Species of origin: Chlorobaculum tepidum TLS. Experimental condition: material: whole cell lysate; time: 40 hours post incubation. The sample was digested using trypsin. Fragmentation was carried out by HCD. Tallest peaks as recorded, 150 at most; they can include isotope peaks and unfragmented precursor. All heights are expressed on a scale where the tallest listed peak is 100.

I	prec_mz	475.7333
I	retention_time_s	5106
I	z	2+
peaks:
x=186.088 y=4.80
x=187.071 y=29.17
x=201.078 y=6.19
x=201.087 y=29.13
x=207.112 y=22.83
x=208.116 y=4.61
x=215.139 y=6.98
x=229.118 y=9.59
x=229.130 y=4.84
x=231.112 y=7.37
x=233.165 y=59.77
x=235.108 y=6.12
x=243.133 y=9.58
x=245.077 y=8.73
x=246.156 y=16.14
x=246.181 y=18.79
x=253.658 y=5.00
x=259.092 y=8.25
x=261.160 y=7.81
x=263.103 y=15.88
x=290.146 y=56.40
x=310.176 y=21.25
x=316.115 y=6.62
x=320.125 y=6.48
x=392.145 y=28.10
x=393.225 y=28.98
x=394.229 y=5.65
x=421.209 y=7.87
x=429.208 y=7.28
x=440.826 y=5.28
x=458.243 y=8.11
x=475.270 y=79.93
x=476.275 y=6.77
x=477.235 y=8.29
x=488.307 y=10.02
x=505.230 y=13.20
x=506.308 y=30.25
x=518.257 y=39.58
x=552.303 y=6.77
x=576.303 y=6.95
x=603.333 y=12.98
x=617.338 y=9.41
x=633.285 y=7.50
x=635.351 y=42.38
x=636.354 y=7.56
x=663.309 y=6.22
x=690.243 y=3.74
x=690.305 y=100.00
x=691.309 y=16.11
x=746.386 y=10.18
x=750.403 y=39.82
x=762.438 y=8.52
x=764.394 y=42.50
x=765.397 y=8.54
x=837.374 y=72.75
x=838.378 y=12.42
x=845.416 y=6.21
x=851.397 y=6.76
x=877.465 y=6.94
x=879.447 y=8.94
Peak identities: y2 +AR 246.156; y3 +F 393.225; y4 +L 506.308; y4^2 253.658; y5 +E 635.351; y6 +E 764.394; b2 +DA 187.071; b3 +E 316.115; y2-NH3 229.130; y5-H2O 617.338; y6-H2O 746.386; y3+i 394.229; y5+i 636.354; y6+i 765.397
First choice: DAEELFAR (prob. 99%)
Error: +1.6 ppm
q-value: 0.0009
Protein: site-specific DNA-methyltransferase (adenine-specific) (mod, Q8KDY6)
Residues: 253-260
Taxon: Chlorobaculum tepidum
Order not shown by the fragments: D1-A2, A7-R8